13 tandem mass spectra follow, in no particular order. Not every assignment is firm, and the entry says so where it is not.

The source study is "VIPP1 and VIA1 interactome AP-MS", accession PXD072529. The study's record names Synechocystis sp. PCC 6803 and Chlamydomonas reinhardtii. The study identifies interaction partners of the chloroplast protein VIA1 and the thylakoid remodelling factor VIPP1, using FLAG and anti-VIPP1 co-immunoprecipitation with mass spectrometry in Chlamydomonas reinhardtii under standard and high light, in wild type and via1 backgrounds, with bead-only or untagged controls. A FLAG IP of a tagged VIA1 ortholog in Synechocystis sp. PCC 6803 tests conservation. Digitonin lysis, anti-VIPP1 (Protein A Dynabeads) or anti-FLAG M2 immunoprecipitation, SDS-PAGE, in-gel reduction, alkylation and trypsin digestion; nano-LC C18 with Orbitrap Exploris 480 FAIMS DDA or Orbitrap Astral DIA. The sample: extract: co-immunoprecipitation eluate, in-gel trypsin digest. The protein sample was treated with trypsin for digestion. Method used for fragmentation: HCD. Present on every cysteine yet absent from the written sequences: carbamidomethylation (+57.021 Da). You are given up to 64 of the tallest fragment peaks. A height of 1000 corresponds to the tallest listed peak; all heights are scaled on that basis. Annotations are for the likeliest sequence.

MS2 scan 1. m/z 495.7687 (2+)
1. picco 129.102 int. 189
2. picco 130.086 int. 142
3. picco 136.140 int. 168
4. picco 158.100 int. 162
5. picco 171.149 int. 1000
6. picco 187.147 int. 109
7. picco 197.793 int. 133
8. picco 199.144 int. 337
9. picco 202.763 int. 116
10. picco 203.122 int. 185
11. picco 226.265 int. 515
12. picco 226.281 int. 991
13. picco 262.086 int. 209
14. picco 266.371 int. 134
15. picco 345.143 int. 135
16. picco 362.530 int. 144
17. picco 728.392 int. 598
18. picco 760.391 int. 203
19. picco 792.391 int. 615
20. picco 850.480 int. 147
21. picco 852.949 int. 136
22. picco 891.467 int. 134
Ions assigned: none made
Best candidate: unknown
Neutral mass: 989.523 Da

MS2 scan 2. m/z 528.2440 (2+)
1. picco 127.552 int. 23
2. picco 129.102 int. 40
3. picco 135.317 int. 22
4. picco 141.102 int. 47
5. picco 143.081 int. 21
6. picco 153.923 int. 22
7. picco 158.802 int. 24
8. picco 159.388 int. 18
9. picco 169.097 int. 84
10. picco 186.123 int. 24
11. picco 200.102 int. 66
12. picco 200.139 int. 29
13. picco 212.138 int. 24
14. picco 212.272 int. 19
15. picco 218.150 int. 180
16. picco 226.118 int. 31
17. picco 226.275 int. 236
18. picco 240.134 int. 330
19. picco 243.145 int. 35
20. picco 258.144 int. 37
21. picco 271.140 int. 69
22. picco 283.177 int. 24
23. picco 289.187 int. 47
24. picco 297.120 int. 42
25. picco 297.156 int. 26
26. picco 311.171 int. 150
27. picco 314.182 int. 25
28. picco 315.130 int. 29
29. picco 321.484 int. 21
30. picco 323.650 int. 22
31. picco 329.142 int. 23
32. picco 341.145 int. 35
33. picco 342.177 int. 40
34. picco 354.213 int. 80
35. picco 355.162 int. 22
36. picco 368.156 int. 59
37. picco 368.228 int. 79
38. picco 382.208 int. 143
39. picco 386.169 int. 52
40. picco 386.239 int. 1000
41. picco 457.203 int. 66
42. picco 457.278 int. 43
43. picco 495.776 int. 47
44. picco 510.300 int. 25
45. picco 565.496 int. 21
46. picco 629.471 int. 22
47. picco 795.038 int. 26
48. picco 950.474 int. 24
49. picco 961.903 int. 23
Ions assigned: none made
Best candidate: unidentified
Neutral mass: 1054.473 Da

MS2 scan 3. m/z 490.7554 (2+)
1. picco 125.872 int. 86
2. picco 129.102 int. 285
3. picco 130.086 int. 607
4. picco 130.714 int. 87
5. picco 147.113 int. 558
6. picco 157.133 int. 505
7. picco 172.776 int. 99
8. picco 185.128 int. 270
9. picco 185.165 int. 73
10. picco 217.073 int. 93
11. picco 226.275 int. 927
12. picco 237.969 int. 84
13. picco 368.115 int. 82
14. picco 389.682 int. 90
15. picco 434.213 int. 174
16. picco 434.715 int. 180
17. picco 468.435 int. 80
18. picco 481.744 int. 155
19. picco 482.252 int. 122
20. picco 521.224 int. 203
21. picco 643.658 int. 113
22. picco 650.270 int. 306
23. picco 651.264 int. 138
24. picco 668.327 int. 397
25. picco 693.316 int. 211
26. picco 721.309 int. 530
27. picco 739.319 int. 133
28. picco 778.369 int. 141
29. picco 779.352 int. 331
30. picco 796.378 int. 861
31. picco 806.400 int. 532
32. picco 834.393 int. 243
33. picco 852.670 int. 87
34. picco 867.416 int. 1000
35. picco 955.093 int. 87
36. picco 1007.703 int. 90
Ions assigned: none made
Best candidate: unknown
Neutral mass: 979.496 Da

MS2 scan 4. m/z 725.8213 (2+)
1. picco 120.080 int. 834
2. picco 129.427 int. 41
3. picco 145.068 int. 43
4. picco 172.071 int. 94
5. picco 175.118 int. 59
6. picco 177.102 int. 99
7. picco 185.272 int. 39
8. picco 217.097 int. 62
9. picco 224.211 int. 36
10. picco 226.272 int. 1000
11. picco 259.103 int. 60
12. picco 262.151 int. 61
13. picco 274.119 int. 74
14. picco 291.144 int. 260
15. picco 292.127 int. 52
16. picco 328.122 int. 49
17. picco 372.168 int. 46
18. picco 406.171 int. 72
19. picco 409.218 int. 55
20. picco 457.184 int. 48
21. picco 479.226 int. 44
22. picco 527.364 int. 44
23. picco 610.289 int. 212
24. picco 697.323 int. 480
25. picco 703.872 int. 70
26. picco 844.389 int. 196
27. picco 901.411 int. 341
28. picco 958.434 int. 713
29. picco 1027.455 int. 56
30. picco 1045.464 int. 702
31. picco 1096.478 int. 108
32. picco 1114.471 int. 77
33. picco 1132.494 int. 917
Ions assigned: none made
Best candidate: no peptide assigned
Neutral mass: 1449.628 Da

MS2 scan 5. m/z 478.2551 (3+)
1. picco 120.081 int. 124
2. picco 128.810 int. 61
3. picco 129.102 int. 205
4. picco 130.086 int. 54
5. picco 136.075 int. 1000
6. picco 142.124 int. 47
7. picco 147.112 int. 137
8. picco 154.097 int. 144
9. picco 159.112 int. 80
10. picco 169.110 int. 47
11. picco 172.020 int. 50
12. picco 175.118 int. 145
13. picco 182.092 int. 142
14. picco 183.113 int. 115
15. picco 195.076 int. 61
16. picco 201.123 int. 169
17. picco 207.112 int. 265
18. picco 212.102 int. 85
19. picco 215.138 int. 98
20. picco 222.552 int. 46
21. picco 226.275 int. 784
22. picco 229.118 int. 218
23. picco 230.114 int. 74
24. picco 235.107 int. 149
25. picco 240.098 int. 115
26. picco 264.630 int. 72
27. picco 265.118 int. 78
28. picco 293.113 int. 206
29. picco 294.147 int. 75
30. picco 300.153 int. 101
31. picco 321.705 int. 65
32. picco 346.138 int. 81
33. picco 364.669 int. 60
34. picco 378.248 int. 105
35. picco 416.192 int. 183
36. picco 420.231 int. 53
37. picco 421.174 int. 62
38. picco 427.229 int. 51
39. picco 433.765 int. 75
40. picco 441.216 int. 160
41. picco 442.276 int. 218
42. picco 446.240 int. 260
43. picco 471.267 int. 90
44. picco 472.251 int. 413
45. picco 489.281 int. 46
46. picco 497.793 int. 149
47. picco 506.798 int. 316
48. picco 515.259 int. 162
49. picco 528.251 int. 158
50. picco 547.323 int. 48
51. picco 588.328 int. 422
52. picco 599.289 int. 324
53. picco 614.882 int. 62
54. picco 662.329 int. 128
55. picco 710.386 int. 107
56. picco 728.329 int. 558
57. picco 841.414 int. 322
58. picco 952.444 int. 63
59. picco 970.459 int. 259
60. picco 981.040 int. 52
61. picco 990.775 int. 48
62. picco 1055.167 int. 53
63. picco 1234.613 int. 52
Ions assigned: none made
Best candidate: not identified
Neutral mass: 1431.743 Da

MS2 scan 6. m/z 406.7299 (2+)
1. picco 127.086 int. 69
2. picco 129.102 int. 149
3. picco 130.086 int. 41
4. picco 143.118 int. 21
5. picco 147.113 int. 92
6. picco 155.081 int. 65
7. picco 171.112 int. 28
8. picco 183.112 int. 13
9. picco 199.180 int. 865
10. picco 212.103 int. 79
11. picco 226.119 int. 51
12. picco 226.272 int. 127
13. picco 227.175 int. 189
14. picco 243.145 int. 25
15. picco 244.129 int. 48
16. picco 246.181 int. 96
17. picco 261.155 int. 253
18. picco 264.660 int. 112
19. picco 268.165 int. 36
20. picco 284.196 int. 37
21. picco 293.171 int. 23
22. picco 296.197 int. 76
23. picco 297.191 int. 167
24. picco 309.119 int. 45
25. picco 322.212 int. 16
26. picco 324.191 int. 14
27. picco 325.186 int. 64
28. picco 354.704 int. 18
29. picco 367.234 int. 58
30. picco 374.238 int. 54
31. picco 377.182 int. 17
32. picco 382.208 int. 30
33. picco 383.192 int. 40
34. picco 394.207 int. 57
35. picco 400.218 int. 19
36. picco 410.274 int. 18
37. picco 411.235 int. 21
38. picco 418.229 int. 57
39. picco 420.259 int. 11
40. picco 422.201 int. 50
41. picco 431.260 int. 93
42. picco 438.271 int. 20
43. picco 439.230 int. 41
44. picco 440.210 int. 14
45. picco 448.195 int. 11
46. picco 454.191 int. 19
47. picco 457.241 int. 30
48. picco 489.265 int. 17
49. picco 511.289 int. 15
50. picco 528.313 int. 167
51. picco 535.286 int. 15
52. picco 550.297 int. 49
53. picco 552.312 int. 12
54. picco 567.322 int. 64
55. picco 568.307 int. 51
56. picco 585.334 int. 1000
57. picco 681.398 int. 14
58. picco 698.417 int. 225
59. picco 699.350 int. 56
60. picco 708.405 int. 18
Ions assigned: none made
Best candidate: no peptide assigned
Neutral mass: 811.445 Da

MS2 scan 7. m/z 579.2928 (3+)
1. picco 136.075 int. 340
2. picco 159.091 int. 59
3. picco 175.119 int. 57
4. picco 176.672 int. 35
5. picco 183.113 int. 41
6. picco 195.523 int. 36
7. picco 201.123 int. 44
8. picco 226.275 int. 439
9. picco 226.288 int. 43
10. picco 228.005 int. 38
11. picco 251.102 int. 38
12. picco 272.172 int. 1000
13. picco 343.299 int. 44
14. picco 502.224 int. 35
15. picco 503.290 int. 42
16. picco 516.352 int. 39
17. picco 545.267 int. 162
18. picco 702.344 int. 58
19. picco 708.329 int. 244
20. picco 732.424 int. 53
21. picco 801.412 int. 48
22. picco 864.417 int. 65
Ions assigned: none made
Best candidate: no reliable match
Neutral mass: 1734.857 Da

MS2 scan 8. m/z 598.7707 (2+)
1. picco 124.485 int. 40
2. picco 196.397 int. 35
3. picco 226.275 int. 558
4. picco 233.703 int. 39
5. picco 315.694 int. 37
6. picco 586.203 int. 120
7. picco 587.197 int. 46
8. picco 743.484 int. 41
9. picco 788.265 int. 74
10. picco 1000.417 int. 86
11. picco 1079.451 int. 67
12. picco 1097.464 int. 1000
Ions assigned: none made
Best candidate: none found
Neutral mass: 1195.527 Da

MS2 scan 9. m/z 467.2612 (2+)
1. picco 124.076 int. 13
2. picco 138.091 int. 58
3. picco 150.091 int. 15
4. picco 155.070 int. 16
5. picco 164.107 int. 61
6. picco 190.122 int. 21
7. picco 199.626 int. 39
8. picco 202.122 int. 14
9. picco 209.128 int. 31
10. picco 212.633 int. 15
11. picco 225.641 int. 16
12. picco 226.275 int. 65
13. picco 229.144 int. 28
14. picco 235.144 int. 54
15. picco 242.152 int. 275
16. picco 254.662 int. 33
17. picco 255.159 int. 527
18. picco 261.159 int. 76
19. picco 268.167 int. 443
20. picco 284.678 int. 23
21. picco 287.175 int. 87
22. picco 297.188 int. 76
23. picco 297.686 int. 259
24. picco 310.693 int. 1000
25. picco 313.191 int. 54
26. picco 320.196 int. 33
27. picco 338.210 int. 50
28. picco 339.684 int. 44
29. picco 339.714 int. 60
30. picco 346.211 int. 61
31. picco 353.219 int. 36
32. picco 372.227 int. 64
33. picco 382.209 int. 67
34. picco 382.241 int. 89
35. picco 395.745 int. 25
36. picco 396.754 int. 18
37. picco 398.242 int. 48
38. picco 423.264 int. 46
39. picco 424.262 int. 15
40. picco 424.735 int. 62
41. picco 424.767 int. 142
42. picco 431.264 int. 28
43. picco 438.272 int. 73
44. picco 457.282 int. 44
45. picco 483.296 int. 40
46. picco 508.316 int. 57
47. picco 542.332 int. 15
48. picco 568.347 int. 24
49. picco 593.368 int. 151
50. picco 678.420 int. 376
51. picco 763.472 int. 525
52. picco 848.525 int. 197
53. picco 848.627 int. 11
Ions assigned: none made
Best candidate: no peptide assigned
Neutral mass: 932.508 Da

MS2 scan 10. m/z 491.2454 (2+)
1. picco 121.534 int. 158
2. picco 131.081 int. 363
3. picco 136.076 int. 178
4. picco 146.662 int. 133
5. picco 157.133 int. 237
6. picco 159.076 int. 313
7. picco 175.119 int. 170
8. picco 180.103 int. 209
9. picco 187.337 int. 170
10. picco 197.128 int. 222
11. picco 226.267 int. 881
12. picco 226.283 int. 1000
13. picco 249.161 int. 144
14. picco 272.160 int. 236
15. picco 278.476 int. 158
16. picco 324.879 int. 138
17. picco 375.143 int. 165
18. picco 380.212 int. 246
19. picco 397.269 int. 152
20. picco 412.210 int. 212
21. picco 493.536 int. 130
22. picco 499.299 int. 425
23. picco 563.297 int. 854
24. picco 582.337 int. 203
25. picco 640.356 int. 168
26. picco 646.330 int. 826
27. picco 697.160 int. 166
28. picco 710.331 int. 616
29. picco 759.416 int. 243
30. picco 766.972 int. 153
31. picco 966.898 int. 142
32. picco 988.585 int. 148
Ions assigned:
131.081: a2
159.076: b2
175.119: y1
272.160: b3
380.212: y7-64^2
412.210: y7^2
499.299: y5-64
563.297: y5
646.330: y6-64
710.331: y6
759.416: y7-64
Best candidate: SAIM[+15.9949]AM[+15.9949]GLR
P(correct): 55%
Neutral mass: 980.476 Da

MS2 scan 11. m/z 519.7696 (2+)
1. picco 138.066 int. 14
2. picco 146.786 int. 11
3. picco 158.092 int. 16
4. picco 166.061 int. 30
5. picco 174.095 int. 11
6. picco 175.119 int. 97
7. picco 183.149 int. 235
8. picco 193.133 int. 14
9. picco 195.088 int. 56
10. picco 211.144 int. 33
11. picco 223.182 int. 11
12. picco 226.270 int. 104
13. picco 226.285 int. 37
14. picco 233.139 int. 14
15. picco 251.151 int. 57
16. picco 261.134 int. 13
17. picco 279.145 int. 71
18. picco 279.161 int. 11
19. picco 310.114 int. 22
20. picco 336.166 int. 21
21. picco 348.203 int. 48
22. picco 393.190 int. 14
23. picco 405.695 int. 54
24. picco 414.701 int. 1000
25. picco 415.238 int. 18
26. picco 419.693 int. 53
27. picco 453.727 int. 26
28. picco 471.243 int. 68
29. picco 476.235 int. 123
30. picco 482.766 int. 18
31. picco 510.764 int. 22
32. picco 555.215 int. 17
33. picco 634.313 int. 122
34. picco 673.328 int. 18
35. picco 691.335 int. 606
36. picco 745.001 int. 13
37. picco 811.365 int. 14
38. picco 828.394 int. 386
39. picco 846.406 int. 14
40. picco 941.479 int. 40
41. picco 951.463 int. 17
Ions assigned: none made
Best candidate: none found
Neutral mass: 1037.525 Da

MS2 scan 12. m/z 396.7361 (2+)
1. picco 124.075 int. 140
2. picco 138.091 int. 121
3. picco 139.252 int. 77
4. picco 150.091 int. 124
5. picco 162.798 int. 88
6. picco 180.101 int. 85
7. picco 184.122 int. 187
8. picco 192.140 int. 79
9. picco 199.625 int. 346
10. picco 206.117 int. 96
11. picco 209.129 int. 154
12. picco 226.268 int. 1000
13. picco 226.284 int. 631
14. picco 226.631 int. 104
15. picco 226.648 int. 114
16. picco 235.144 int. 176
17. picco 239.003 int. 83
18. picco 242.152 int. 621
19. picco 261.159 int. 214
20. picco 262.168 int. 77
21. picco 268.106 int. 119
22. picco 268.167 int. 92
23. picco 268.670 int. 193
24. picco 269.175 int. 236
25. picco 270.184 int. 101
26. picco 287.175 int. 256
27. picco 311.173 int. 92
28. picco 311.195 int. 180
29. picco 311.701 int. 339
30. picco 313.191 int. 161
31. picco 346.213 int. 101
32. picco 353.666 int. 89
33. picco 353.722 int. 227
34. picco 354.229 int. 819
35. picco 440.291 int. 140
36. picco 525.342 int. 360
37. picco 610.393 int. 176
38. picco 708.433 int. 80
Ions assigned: none made
Best candidate: none found
Neutral mass: 791.458 Da

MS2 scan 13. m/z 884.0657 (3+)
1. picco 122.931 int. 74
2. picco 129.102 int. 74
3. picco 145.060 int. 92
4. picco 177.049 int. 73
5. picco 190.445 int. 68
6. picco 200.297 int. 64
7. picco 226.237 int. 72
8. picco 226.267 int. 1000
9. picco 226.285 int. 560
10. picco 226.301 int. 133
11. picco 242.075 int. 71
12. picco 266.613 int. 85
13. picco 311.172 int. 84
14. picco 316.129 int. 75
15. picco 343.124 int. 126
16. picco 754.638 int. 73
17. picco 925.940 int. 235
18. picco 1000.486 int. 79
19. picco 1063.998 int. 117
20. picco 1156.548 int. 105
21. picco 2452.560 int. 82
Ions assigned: none made
Best candidate: none found
Neutral mass: 2649.175 Da